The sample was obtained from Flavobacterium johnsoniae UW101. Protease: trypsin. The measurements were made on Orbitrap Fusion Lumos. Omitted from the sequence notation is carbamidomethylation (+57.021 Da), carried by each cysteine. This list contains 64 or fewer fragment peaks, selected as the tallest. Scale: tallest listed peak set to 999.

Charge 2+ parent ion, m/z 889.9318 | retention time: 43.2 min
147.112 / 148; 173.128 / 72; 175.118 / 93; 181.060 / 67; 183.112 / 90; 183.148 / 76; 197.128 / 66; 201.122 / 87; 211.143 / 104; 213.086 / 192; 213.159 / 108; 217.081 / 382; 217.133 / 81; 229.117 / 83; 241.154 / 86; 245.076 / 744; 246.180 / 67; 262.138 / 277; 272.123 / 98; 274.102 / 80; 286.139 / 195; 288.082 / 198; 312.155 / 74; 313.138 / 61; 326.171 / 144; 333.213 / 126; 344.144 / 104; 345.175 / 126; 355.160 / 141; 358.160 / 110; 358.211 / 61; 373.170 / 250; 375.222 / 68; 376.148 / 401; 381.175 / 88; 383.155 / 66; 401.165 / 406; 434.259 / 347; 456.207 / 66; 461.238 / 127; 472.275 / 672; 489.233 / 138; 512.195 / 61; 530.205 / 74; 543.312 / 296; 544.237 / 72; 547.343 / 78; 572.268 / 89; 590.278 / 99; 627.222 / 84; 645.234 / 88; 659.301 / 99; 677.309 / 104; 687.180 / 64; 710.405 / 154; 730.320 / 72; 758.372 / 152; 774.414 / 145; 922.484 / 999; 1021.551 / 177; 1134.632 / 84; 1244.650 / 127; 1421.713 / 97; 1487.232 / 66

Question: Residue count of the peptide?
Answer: Residue count: 16.

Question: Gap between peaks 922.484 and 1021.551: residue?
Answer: Gap 99.067: valine (V), residue mass 99.068.

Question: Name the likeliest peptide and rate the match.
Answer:
* DELGDDLVPDYITSVK: 99%

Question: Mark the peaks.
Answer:
* 147.112 = y1
* 217.081 = a2
* 245.076 = b2
* 246.180 = y2
* 286.139 = int LGD
* 288.082 = int GDD
* 312.155 = int VPD
* 333.213 = y3
* 344.144 = int DDL
* 358.160 = b3
* 376.148 = int PDY
* 401.165 = int LGDD
* 434.259 = y4
* 489.233 = int PDYI
* 512.195 = b5-H2O
* 530.205 = b5
* 547.343 = y5
* 590.278 = int PDYIT
* 627.222 = b6-H2O
* 645.234 = b6
* 677.309 = int PDYITS
* 710.405 = y6
* 922.484 = y8
* 1021.551 = y9
* 1134.632 = y10
* 1421.713 = y13